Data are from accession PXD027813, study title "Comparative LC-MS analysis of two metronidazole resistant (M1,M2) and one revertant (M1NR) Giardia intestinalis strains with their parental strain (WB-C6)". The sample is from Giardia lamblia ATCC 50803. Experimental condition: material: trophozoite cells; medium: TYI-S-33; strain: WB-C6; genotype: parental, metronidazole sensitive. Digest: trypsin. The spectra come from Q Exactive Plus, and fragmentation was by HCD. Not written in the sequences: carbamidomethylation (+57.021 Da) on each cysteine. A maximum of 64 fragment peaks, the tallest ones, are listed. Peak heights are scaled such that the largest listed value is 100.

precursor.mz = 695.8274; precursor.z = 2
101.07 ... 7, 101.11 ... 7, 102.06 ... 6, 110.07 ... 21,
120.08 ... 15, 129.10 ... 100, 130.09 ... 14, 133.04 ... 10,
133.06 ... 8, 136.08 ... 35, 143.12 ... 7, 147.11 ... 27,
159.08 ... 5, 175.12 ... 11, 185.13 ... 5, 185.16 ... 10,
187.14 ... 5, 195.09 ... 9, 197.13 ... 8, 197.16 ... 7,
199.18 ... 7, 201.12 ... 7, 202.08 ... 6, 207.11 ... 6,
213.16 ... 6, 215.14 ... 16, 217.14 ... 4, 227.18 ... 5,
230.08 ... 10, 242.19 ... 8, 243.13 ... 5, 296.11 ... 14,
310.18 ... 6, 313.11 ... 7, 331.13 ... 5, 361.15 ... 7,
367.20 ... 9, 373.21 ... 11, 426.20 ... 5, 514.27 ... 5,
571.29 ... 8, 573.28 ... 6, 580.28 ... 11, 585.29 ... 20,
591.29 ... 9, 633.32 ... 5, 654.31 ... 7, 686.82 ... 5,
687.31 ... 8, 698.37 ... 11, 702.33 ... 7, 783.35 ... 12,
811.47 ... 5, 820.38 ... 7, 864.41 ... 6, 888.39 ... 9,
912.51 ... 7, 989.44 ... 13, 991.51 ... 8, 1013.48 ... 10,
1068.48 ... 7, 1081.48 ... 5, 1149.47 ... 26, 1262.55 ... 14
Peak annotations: 147.11 (y1 +K), 310.18 (y2 +Y), 367.20 (y3 +G), 514.27 (y4 +F), 571.29 (y5 +G), 702.33 (y6 +M), 888.39 (y8 +GE), 989.44 (y9 +T), 1149.47 (y10 +C), 1262.55 (y11 +L), 242.19 (b2 +KL), 1081.48 (b10), 129.10 (y1-H2O), 130.09 (y1-NH3), 101.11 (a1), 686.82 (parent-H2O²⁺), 687.31 (parent-NH3²⁺), 102.06 (immonium E), 120.08 (immonium F), 133.04 (immonium C(cam)), 136.08 (immonium Y)
Putative peptide: KLCTGEMGFGYK
Confidence in the match: 99%
Mods: only the fixed ones
Molecular formula: C61H95N15O18S2
Calculated monoisotopic mass: 1389.6421 Da
Error: -1.3 ppm
Bond coverage: 10 of 11
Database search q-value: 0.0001
Protein's organism: Giardia intestinalis
Measured neutral mass: 1389.640 Da
Order not fixed by the main ion series: G5-E6